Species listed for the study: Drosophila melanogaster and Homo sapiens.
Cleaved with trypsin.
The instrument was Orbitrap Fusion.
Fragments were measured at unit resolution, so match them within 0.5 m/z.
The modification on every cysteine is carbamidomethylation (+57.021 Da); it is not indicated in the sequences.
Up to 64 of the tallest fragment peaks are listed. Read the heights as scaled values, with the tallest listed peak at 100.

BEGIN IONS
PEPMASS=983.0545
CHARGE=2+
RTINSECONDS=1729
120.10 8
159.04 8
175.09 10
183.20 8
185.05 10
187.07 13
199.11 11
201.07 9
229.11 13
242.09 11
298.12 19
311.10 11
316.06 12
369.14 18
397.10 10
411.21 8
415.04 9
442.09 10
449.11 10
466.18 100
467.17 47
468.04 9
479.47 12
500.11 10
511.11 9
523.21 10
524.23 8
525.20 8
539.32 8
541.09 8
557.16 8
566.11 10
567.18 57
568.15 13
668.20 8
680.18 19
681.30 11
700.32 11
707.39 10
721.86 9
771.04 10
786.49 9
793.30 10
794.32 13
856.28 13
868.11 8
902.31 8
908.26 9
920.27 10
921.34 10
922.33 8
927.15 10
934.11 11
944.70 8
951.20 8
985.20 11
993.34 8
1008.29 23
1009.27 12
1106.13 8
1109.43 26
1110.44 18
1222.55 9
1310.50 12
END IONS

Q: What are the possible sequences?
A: VESVQLSLTSQLITPPPR (confidence 99%)

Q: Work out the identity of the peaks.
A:
466.18 → y_4
567.18 → y_5
1109.43 → y_10
1008.29 → y_9
680.18 → y_6
298.12 → b_3-18
369.14 → y_3
1110.44 → y_10 13C
568.15 → y_5 13C
229.11 → b_2
856.28 → b_8
1009.27 → y_9 13C
316.06 → b_3
681.30 → y_6 13C
449.11 → y_4-17
175.09 → y_1
397.10 → b_4-18
793.30 → y_7
201.07 → a_2
1222.55 → y_11
415.04 → b_4

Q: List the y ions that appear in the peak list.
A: y1, y3, y4, y5, y6, y7, y9, y10 and y11.